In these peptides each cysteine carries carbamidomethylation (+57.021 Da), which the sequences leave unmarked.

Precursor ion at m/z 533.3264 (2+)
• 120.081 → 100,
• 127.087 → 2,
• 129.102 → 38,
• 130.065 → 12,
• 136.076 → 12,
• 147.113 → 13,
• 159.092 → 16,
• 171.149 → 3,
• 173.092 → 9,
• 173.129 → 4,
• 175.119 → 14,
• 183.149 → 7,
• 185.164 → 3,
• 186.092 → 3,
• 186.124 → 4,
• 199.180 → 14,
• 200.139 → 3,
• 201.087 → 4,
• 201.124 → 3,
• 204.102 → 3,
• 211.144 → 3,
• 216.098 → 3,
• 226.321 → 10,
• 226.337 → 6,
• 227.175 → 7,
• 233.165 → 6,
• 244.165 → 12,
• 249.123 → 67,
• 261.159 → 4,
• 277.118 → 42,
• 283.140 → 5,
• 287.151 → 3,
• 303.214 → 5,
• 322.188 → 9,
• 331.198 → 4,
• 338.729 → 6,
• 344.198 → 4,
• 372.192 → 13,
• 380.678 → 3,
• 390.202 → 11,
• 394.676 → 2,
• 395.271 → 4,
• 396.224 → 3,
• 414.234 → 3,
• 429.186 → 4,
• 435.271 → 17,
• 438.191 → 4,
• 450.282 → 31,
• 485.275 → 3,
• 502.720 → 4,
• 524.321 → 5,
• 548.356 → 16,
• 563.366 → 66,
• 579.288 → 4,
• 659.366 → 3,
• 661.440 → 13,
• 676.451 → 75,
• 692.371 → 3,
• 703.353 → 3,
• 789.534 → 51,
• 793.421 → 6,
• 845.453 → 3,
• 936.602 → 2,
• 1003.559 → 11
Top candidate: EFLLIFRK (99%)
Modified residues: none | Calculated mass: 1064.6383 Da | Error: -0.0 ppm | Matched intensity: 68% | Cleavages seen: 7 of 7 | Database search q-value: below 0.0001 | Precursor neutral mass: 1064.638 Da | Order not shown by the fragments: none
Peak annotations:
120.081 immonium F
129.102 y(1)-H2O
147.113 y(1)
199.180 int. LL-CO
227.175 int. LL
233.165 int. FL-CO
249.123 a(2)
261.159 int. FL
277.118 b(2)
303.214 y(2)
338.729 y(5) 2+
372.192 b(3)-H2O
390.202 b(3)
395.271 y(6) 2+
450.282 y(3)
485.275 b(4)-H2O
524.321 precursor-H2O 2+
563.366 y(4)
676.451 y(5)
789.534 y(6)
936.602 y(7)

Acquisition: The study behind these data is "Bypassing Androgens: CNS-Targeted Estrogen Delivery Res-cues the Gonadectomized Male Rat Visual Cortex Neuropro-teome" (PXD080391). Sample organism: Rattus norvegicus. The sample: strain: Brown Norway; material: visual cortex; treatment: orchiectomy. Proteins were digested with trypsin. The peptides were measured on Orbitrap Exploris 480.